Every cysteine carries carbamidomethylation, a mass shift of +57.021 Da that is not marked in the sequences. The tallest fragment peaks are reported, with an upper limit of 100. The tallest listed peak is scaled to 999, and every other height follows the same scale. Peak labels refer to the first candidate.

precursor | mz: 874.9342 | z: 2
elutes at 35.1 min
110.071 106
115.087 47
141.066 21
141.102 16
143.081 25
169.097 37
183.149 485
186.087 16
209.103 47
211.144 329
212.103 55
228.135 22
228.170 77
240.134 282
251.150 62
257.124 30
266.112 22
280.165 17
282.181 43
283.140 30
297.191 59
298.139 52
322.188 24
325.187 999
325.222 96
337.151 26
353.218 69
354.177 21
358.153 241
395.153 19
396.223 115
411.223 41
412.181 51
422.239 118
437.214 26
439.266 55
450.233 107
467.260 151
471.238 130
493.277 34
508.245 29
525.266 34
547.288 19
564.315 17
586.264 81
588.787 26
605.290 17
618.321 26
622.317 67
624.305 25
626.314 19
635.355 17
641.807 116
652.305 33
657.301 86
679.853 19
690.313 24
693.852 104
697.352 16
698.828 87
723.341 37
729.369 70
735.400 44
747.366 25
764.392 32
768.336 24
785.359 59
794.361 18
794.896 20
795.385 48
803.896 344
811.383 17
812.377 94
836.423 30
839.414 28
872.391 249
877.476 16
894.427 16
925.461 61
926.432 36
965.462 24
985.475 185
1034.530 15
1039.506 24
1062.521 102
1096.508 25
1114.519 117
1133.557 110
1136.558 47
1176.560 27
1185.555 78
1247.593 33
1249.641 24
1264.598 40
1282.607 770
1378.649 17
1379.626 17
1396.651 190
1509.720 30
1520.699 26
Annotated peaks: imm H 110.07 | a(2) 115.09 | internal AP-CO 141.10 | b(2) 143.08 | internal AP 169.10 | internal PI-CO 183.15 | internal HA 209.10 | internal PI 211.14 | internal NP 212.10 | internal IN 228.14 | b(3) 240.13 | internal IH 251.15 | internal API 282.18 | internal NPA 283.14 | internal PAE 298.14 | internal IHA 322.19 | internal PIN 325.19 | a(4) 325.22 | b(4) 353.22 | y(3) 358.15 | internal APIN 396.22 | internal PAEL 411.22 | internal NPAE 412.18 | internal PINP 422.24 | internal ADIH 437.21 | a(5) 439.27 | b(5)-NH3 450.23 | b(5) 467.26 | y(4) 471.24 | internal PINPA 493.28 | b(6)-NH3 547.29 | b(6) 564.32 | y(5) 586.26 | b(7)-NH3 618.32 | internal PINPAE 622.32 | internal PAELSQ 626.31 | b(7) 635.36 | y(12)(2+) 641.81 | y(6) 657.30 | y(13)-NH3(2+) 690.31 | y(13)(2+) 698.83 | b(8)-NH3 747.37 | b(8) 764.39 | y(7)-NH3 768.34 | y(7) 785.36 | y(15)-H2O(2+) 794.90 | y(15)-NH3(2+) 795.39 | y(15)(2+) 803.90 | y(16)(2+) 839.41 | y(8) 872.39 | b(9) 877.48 | y(9) 985.48 | y(10)-H2O 1096.51 | y(10) 1114.52 | y(11) 1185.56 | y(12)-H2O 1264.60 | y(12) 1282.61 | y(13)-H2O 1378.65 | y(13)-NH3 1379.63 | y(13) 1396.65 | y(14) 1509.72
Candidate: AAPINPAELSQADIHAM, firm, 99%
Bond coverage: 14 of 16
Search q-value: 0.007
Organism: Toxoplasma gondii
Peptide ends: one end was not made by the enzyme

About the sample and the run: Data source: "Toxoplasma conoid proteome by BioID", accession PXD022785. Sample from Toxoplasma gondii RH. The study sought to identify conoid-associated proteins in Toxoplasma gondii tachyzoites by proximity biotinylation (BioID). Three apical bait proteins (SAS6L, RNG2, MORN3) were fused to the biotin ligase BirA*, and streptavidin-enriched proteins were compared with those from the untagged parental line by label-free spectral counting. Conditions of this sample: strain: RH Δku80 TATi; material: tachyzoites; treatment: biotin; dose: 150 µM; time: 24 h; medium: ED1 medium in human foreskin fibroblasts; extract: streptavidin pulldown. Digestion protease: trypsin. Recorded on Q Exactive.